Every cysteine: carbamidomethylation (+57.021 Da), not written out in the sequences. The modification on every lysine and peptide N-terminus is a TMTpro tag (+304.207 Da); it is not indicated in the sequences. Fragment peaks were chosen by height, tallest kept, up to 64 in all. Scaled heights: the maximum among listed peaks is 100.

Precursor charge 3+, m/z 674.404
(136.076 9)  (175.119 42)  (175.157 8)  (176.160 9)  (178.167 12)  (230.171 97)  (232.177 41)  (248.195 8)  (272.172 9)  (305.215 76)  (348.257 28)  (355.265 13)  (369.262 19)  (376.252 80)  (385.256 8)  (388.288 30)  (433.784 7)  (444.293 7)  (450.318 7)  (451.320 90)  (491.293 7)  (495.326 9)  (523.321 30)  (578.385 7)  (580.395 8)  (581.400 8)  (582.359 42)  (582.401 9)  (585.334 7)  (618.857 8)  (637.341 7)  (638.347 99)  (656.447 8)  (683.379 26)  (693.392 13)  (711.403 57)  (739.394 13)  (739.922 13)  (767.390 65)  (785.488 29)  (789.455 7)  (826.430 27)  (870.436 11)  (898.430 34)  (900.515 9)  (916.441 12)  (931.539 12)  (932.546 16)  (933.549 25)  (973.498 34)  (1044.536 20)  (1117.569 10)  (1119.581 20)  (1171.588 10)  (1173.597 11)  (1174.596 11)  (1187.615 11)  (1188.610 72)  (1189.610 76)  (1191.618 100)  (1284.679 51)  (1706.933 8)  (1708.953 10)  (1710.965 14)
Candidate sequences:
#1 KPSAEDEIVVAVR [probable]
Molecular formula: C77[13C]14H155N19[15N]4O27 | Monoisotopic mass: 2020.1814 Da | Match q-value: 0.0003 | Precursor neutral mass: 2020.190 Da | Residues whose order the peaks leave open: P2-E5, V10-V12
Labelled peaks: 175.119 y1 | 305.215 whole tag | 369.262 b1++ | 444.293 y4 | 618.857 b6++ | 656.447 y6 | 683.379 b7++ | 739.922 b8++ | 785.488 y7 | 789.455 b9++ | 900.515 y8 | 1284.679 y12

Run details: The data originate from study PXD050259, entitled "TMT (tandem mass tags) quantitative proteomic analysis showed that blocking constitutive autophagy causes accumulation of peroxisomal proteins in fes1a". organism=Arabidopsis thaliana. The sample: material: seedlings; medium: MS solid medium. The protein sample was treated with trypsin for digestion. Mass spectrometer: Q Exactive HF. Fragmentation method: HCD.